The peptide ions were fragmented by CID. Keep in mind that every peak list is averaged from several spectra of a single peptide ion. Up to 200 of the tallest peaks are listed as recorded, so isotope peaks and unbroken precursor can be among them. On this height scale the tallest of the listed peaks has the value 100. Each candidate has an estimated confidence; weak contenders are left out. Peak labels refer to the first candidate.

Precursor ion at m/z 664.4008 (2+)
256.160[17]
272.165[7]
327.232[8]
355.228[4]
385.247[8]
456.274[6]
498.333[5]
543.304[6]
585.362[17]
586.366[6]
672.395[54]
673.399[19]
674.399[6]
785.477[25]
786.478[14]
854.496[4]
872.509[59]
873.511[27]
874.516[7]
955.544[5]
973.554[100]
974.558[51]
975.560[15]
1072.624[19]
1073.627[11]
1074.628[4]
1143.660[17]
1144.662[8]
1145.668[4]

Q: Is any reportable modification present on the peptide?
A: Negative.

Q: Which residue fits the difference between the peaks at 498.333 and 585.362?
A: With a residue mass of 87.032, serine (S) matches the gap of 87.029.

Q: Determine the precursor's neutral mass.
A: 1326.787 Da, from (m/z − 1.00728) × 2.

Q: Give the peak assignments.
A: 272.165: y2 +PR, 385.247: y3 +L, 498.333: y4 +L, 585.362: y5 +S, 672.395: y6 +S, 785.477: y7 +L, 872.509: y8 +S, 973.554: y9 +T, 1072.624: y10 +V, 1143.660: y11 +A, 256.160: b3 +LAA, 355.228: b4 +V, 456.274: b5 +T, 543.304: b6 +S, 854.496: y8-H2O, 955.544: y9-H2O, 327.232: a4, 586.366: y5+i, 673.399: y6+i, 674.399: y6+2i, 786.478: y7+i, 873.511: y8+i, 874.516: y8+2i, 974.558: y9+i, 975.560: y9+2i, 1073.627: y10+i, 1074.628: y10+2i, 1144.662: y11+i, 1145.668: y11+2i

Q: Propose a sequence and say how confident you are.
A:
1. LAAVTSLSSLLPR - 99%